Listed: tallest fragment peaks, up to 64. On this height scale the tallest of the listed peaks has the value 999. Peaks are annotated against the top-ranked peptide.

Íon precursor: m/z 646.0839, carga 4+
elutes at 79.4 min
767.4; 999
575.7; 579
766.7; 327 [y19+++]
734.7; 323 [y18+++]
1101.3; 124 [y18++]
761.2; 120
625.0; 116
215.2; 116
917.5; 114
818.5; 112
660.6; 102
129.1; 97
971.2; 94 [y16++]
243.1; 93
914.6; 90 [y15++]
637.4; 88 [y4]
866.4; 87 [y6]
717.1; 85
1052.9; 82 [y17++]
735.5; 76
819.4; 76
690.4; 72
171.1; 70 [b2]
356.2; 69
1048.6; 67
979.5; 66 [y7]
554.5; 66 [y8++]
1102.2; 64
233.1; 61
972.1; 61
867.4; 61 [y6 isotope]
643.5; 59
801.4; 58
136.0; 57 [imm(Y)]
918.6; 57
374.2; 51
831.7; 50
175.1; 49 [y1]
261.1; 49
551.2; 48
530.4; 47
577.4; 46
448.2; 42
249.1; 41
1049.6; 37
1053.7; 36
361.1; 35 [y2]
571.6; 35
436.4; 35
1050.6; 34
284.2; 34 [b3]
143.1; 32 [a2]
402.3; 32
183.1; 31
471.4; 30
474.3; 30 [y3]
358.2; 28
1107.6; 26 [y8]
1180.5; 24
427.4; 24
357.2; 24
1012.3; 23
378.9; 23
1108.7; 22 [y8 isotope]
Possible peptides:
  LGLPPYLTACKDSDKLNDYLWR | 99%
Mods: none; Chemical formula: C118H181N29O34S; Monoisotopic mass: 2580.3046 Da; Precursor mass error: +0.7 ppm; Bonds covered: 13 of 21; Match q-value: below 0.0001; Protein's organism: Mus musculus; Residues the ladder does not order: L1-G2, T8-D14, N17-D18

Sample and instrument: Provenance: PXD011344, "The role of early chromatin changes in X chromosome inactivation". Sampled organism(s): Mus musculus. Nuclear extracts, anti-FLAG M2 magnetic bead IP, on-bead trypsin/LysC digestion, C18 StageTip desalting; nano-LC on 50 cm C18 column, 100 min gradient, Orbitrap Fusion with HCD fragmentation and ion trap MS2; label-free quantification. Sample conditions: strain: TX1072 female embryonic stem cell line or derived clone; material: embryonic stem cell nuclear extract; extract: anti-FLAG immunoprecipitation, on-bead digest. Digest: trypsin. Acquisition details: instrument Orbitrap Fusion, fragmentation HCD. The fragment scans are low resolution (about ±0.5 m/z).